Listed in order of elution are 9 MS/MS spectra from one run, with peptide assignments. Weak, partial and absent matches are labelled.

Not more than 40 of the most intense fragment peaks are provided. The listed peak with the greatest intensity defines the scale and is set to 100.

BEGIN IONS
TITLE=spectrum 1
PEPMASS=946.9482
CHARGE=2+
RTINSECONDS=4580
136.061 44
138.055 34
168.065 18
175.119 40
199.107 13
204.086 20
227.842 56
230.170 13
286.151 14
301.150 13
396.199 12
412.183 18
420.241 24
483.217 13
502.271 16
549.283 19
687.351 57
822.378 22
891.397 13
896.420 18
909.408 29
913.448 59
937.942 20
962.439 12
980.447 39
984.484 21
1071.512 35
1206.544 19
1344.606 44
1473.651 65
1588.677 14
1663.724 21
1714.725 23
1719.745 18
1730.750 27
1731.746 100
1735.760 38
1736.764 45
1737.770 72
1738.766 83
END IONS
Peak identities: 175.119 -> y1, 502.271 -> y4, 687.351 -> y6, 913.448 -> y8, 984.484 -> y9, 1071.512 -> y10, 1344.606 -> y13, 1473.651 -> y14, 420.241 -> b1, 549.283 -> b2, 822.378 -> b5, 909.408 -> b6, 980.447 -> b7, 1206.544 -> b9, 286.151 -> y2-NH3, 896.420 -> y8-NH3, 891.397 -> b6-H2O, 962.439 -> b7-H2O, 937.942 -> precursor-H2O(2+), 412.183 -> int PEGQ, 483.217 -> int PEGQA
Proposed sequence: [TMTpro]-N[Deamidated]EGSESAPEGQAQQR (prob. 0.99)
Molecular formula: C69[13C]7H122N22[15N]2O32
Precursor mass error: -0.7 ppm
Matched intensity: 47%
Species: Homo sapiens

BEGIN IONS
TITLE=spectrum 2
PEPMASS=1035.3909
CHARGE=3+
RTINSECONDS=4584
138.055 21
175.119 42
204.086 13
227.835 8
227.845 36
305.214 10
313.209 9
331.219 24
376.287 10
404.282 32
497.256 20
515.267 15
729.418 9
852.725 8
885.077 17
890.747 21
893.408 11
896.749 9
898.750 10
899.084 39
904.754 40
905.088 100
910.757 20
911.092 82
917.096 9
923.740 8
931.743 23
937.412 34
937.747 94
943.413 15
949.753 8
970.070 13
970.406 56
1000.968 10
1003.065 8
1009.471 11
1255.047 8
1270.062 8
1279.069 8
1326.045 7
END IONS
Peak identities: 175.119 -> y1, 331.219 -> y2, 404.282 -> b1, 729.418 -> b5, 313.209 -> y2-H2O, 515.267 -> y4-H3PO4, 376.287 -> a1, 305.214 -> tag ion
Proposed sequence: [TMTpro]-VGPGNHGT[Phospho]EGS[Phospho]GGERHS[Phospho]DTDS[Phospho]DRR (prob. 0.15); [TMTpro]-VGPGNHGTEGS[Phospho]GGERHS[Phospho]DT[Phospho]DS[Phospho]DRR (prob. 0.15); [TMTpro]-VGPGNHGT[Phospho]EGSGGERHS[Phospho]DT[Phospho]DS[Phospho]DRR (prob. 0.10); [TMTpro]-VGPGNHGT[Phospho]EGS[Phospho]GGERHSDT[Phospho]DS[Phospho]DRR (prob. 0.10); anything else (prob. 0.50)

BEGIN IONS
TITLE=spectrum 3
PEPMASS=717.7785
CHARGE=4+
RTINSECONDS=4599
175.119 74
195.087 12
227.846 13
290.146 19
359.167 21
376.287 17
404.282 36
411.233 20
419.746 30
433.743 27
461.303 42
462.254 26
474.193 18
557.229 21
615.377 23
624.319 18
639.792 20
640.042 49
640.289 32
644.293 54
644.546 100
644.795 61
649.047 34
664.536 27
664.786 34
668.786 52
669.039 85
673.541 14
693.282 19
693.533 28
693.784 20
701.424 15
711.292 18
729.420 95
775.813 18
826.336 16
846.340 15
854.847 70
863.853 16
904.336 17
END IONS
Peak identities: 175.119 -> y1, 290.146 -> y2, 404.282 -> b1, 461.303 -> b2, 615.377 -> b4, 729.420 -> b5, 433.743 -> b6(2+), 462.254 -> b7(2+), 359.167 -> y3-H3PO4, 474.193 -> y4-H3PO4, 376.287 -> a1, 701.424 -> a5, 693.282 -> precursor-H3PO4(4+), 693.533 -> precursor-H3PO4(4+) 13C, 693.784 -> precursor-H3PO4(4+) 13C2
Proposed sequence: [TMTpro]-VGPGNHGTEGSGGERHS[Phospho]DT[Phospho]DS[Phospho]DR (prob. 0.25); [TMTpro]-VGPGNHGTEGS[Phospho]GGERHS[Phospho]DTDS[Phospho]DR (prob. 0.20); [TMTpro]-VGPGNHGTEGS[Phospho]GGERHSDT[Phospho]DS[Phospho]DR (prob. 0.15); [TMTpro]-VGPGNHGT[Phospho]EGSGGERHS[Phospho]DTDS[Phospho]DR (prob. 0.15); anything else (prob. 0.25)

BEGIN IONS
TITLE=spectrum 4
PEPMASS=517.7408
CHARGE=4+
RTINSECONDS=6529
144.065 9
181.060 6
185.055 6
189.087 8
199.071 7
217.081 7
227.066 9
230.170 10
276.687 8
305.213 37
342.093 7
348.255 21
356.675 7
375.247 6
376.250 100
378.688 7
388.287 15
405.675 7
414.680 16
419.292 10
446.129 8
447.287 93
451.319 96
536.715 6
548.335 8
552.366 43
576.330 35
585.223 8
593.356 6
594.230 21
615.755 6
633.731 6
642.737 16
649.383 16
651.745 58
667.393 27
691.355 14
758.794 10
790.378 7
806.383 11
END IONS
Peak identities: 451.319 -> y1, 552.366 -> y2, 276.687 -> y2(2+), 667.393 -> y3, 376.250 -> b1, 447.287 -> b2, 576.330 -> b3, 691.355 -> b4, 649.383 -> y3-H2O, 348.255 -> a1, 419.292 -> a2, 548.335 -> a3, 189.087 -> int DT-CO, 199.071 -> int DT-H2O, 217.081 -> int DT, 305.213 -> tag ion
Proposed sequence: [TMTpro]-AAEDDEDDDVDTK[TMTpro] with a sodium ion in place of a proton (+21.982 Da); the site is not settled (prob. 0.90)
Species: Homo sapiens

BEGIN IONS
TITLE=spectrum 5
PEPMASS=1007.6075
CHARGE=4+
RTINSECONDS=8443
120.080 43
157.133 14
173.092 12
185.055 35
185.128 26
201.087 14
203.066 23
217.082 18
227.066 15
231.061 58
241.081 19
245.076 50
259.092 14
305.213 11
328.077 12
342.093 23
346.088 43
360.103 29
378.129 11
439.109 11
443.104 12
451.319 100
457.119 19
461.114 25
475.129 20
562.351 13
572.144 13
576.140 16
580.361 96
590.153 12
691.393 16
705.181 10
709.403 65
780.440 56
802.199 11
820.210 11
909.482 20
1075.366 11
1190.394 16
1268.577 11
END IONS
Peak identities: 451.319 -> y1, 580.361 -> y2, 709.403 -> y3, 780.440 -> y4, 909.482 -> y5, 1268.577 -> y8, 185.128 -> b2, 1075.366 -> b10, 1190.394 -> b11, 562.351 -> y2-H2O, 691.393 -> y3-H2O, 157.133 -> a2, 173.092 -> int EA-CO, 201.087 -> int EA, 203.066 -> int DD-CO, 217.082 -> int DE-CO, 227.066 -> int DE-H2O, 231.061 -> int DD, 241.081 -> int EE-H2O, 245.076 -> int DE, 259.092 -> int EE, 342.093 -> int DED-H2O, 346.088 -> int DDD, 360.103 -> int DED, 378.129 -> int DDF, 461.114 -> int DDDD, 475.129 -> int DEDD, 120.080 -> immonium F, 305.213 -> tag ion
Proposed sequence: LAADEDDDDDDEEDDDEDDDDDDFDDEEAEEK[TMTpro] (prob. 0.90)
Molecular formula: C150[13C]7H220N34[15N]2O88
Precursor mass error: -0.3 ppm
Matched intensity: 84%
Species: Homo sapiens

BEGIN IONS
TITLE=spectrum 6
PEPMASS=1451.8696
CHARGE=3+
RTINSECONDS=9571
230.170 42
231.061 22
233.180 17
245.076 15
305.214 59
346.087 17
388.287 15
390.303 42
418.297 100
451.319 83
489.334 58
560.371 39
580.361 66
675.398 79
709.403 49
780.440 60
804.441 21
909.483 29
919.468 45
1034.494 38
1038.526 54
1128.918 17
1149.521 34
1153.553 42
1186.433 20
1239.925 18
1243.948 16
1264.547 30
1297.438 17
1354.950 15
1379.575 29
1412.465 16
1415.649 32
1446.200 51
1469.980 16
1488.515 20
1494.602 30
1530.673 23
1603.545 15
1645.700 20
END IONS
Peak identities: 451.319 -> y1, 580.361 -> y2, 709.403 -> y3, 780.440 -> y4, 909.483 -> y5, 1038.526 -> y6, 1153.553 -> y7, 1415.649 -> y9, 1530.673 -> y10, 1645.700 -> y11, 1186.433 -> y17(2+), 1243.948 -> y18(2+), 418.297 -> b1, 489.334 -> b2, 560.371 -> b3, 675.398 -> b4, 804.441 -> b5, 919.468 -> b6, 1034.494 -> b7, 1149.521 -> b8, 1264.547 -> b9, 1379.575 -> b10, 1494.602 -> b11, 390.303 -> a1, 1446.200 -> precursor-NH3(3+), 231.061 -> int DD, 245.076 -> int DE, 346.087 -> int DDD, 305.214 -> tag ion
Proposed sequence: [TMTpro]-LAADEDDDDDDEEDDDEDDDDDDFDDEEAEEK[TMTpro] with a sodium ion in place of a proton (+21.982 Da); the site is not settled (prob. 0.90)
Species: Homo sapiens

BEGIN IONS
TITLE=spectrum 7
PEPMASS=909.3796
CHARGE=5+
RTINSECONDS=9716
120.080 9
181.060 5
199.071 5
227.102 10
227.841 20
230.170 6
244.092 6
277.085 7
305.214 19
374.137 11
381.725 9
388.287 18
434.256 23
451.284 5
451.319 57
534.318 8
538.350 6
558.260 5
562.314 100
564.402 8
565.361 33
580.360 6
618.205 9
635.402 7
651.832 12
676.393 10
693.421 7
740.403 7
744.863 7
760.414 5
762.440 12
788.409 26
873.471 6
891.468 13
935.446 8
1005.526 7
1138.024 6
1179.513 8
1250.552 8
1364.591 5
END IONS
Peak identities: 451.319 -> y1, 565.361 -> y2, 693.421 -> y3, 434.256 -> b1, 562.314 -> b2, 788.409 -> b4, 935.446 -> b5, 1179.513 -> b7, 1250.552 -> b8, 1364.591 -> b9, 676.393 -> y3-NH3, 762.440 -> y4-H3PO4, 381.725 -> y4-H3PO4(2+), 1005.526 -> y6-H3PO4, 1138.024 -> b14-H3PO4(2+), 534.318 -> a2, 760.414 -> a4, 227.102 -> int PE, 244.092 -> int NE, 277.085 -> int EM[Oxidation], 374.137 -> int PEM[Oxidation], 618.205 -> int PEM[Oxidation]ED, 305.214 -> tag ion
Proposed sequence: [TMTpro]-EQPEM[Oxidation]EDANS[Phospho]EK[TMTpro]S[Phospho]INEENGEVS[Phospho]EDQS[Phospho]QNK[TMTpro] (prob. 0.80); anything else (prob. 0.20)

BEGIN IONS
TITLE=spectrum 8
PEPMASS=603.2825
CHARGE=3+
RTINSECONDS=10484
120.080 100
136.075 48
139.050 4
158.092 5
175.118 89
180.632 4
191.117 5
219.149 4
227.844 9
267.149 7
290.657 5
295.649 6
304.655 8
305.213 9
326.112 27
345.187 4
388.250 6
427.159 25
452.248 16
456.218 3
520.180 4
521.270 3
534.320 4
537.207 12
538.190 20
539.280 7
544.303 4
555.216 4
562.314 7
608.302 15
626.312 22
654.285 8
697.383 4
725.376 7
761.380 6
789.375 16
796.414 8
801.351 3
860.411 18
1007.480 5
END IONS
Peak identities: 175.118 -> y1, 326.112 -> y2, 427.159 -> y3, 555.216 -> y4, 654.285 -> y5, 801.351 -> y6, 452.248 -> b1, 539.280 -> b2, 626.312 -> b3, 789.375 -> b4, 860.411 -> b5, 1007.480 -> b6, 158.092 -> y1-NH3, 537.207 -> y4-H2O, 538.190 -> y4-NH3, 521.270 -> b2-H2O, 562.314 -> b3-CH4SO, 608.302 -> b3-H2O, 725.376 -> b4-CH4SO, 796.414 -> b5-CH4SO, 761.380 -> a4, 120.080 -> immonium F, 136.075 -> immonium Y, 305.213 -> tag ion
Proposed sequence: [TMTpro]-M[Oxidation]SSYAFFVQTC[Trioxidation]R (prob. 0.90)
Molecular formula: C72[13C]7H119N17[15N]2O25S2
Precursor mass error: +0.8 ppm
Matched intensity: 86%

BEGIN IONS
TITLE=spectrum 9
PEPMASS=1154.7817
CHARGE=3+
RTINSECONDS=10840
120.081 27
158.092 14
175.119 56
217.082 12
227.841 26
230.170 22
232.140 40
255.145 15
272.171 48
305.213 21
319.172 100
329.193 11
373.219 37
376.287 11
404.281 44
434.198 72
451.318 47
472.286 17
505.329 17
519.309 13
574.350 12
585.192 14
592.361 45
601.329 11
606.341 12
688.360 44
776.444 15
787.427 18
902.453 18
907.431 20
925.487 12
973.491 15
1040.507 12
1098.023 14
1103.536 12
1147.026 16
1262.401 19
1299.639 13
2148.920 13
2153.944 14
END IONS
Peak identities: 175.119 -> y1, 272.171 -> y2, 373.219 -> y3, 472.286 -> y4, 601.329 -> y5, 688.360 -> y6, 787.427 -> y7, 902.453 -> y8, 973.491 -> y9, 404.281 -> b1, 505.329 -> b2, 592.361 -> b3, 776.444 -> b5, 158.092 -> y1-NH3, 255.145 -> y2-NH3, 574.350 -> b3-H2O, 376.287 -> a1, 217.082 -> int SE, 305.213 -> tag ion
Proposed sequence: [TMTpro]-VTSPSS[Phospho]SSSSSSS[Phospho]DSES[Phospho]DDEADVSEVTPR (prob. 0.15); [TMTpro]-VTSPSS[Phospho]SSSSSS[Phospho]SDSES[Phospho]DDEADVSEVTPR (prob. 0.10); [TMTpro]-VTSPSS[Phospho]SSSSSS[Phospho]S[Phospho]DSESDDEADVSEVTPR (prob. 0.10); [TMTpro]-VTSPSSS[Phospho]SSSSSS[Phospho]DSES[Phospho]DDEADVSEVTPR (prob. 0.05); anything else (prob. 0.60)

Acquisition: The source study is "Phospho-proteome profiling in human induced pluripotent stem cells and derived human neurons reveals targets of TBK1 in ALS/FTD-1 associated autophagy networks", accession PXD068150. Organism: Homo sapiens. Experimental condition: method: TMTpro 18-plex, Orbitrap HCD MS2. The peptides come from proteins digested with trypsin. Fragment ions were generated by HCD.